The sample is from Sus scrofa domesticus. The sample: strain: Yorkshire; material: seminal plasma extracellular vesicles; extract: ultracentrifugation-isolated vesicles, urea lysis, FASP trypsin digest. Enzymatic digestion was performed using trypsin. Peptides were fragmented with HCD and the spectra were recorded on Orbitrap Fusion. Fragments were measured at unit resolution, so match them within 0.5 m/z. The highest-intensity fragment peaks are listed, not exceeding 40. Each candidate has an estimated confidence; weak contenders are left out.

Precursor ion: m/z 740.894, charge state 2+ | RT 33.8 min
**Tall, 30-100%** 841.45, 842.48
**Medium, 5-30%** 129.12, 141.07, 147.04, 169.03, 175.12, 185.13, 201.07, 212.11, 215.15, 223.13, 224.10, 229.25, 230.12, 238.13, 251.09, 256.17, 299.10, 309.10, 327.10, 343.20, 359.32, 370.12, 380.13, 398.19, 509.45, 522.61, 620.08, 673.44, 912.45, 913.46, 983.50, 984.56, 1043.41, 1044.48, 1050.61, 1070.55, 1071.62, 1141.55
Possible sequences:
1) ELPASAAPAGAAN(+0.98)LAR [0.95]
Chemical formula: C63H105N19O22 | Calculated monoisotopic mass: 1479.7682 Da | Matched intensity: 52% | Protein: 6-phosphogluconolactonase (PGLS, A0A286ZS31) | Residues: 57-72 | Taxon: Sus scrofa | Neutral mass: 1479.773 Da | Order not fixed by the main ion series: E1-L2, P8-A9, G10-N13, L14-A15
Assigned peaks: y1 (175.12) | y3 (359.32) | y7 (673.44) | y9 (841.45) | y10 (912.45) | y11 (983.50) | y12 (1070.55) | y13 (1141.55) | y14²⁺ (620.08) | y2-NH3 (229.25) | a2 (215.15) | y9 M+1 (842.48) | y10 M+1 (913.46) | y11 M+1 (984.56) | y12 M+1 (1071.62)